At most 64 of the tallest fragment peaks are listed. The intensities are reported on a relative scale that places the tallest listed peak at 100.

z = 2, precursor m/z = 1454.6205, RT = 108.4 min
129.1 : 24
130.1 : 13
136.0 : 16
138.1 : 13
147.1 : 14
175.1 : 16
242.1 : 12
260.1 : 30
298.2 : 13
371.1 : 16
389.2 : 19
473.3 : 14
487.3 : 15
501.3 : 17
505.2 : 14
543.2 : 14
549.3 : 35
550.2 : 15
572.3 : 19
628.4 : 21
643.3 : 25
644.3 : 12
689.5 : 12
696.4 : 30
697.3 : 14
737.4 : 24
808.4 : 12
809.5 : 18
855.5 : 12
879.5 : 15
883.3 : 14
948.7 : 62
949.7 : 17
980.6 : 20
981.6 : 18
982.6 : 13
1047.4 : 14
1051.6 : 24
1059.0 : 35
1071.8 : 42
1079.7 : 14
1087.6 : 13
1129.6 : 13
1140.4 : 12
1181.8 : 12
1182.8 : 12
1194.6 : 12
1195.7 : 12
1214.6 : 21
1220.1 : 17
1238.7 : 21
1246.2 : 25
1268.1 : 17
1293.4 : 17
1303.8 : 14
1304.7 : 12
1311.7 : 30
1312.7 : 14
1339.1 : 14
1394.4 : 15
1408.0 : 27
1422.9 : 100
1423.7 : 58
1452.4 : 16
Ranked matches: {"(ac)-MEDSMDM(ox)DMSPLRPQNYLFGCELK": 0.55, "(ac)-MEDSMDMDM(ox)SPLRPQNYLFGCELK": 0.25, "(ac)-MEDSM(ox)DMDMSPLRPQNYLFGCELK": 0.20}
Too few site-determining ions to place the modification firmly.
Protein's organism: Mus musculus | Precursor neutral mass: 2907.226 Da
Annotation (best match):
129.1 : 24 = y(1)-H2O
130.1 : 13 = ?
136.0 : 16 = imm(Y)
138.1 : 13 = ?
147.1 : 14 = y(1)
175.1 : 16 = ?
242.1 : 12 = y(2)-H2O
260.1 : 30 = y(2)
298.2 : 13 = ?
371.1 : 16 = ?
389.2 : 19 = y(3)
473.3 : 14 = ?
487.3 : 15 = b(4)-H2O
501.3 : 17 = ?
505.2 : 14 = b(4)
543.2 : 14 = ?
549.3 : 35 = y(5)
550.2 : 15 = y(5) isotope
572.3 : 19 = ?
628.4 : 21 = ?
643.3 : 25 = ?
644.3 : 12 = ?
689.5 : 12 = ?
696.4 : 30 = y(6)
697.3 : 14 = y(6) isotope
737.4 : 24 = ?
808.4 : 12 = ?
809.5 : 18 = y(7)
855.5 : 12 = ?
879.5 : 15 = ?
883.3 : 14 = y(15)^2+
948.7 : 62 = y(16)^2+
949.7 : 17 = ?
980.6 : 20 = ?
981.6 : 18 = ?
982.6 : 13 = ?
1047.4 : 14 = ?
1051.6 : 24 = ?
1059.0 : 35 = ?
1071.8 : 42 = ?
1079.7 : 14 = y(18)^2+
1087.6 : 13 = ?
1129.6 : 13 = ?
1140.4 : 12 = ?
1181.8 : 12 = ?
1182.8 : 12 = ?
1194.6 : 12 = ?
1195.7 : 12 = ?
1214.6 : 21 = y(10)
1220.1 : 17 = ?
1238.7 : 21 = ?
1246.2 : 25 = y(21)^2+
1268.1 : 17 = ?
1293.4 : 17 = ?
1303.8 : 14 = y(22)^2+
1304.7 : 12 = ?
1311.7 : 30 = y(11)
1312.7 : 14 = y(11) isotope
1339.1 : 14 = ?
1394.4 : 15 = ?
1408.0 : 27 = ?
1422.9 : 100 = ?
1423.7 : 58 = ?
1452.4 : 16 = ?

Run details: Species: Mus musculus. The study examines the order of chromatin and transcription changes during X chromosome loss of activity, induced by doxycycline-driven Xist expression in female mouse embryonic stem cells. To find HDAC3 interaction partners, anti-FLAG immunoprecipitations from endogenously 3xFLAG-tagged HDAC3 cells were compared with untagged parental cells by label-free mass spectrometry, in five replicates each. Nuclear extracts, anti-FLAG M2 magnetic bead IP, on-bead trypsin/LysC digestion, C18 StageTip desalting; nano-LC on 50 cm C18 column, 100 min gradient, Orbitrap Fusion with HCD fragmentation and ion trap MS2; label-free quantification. Sample conditions: strain: TX1072 female embryonic stem cell line or derived clone; material: embryonic stem cell nuclear extract; extract: anti-FLAG immunoprecipitation, on-bead digest. enzyme=trypsin. Instrument = Orbitrap Fusion; fragmentation = HCD. MS2 resolution: low (0.5 m/z tolerance).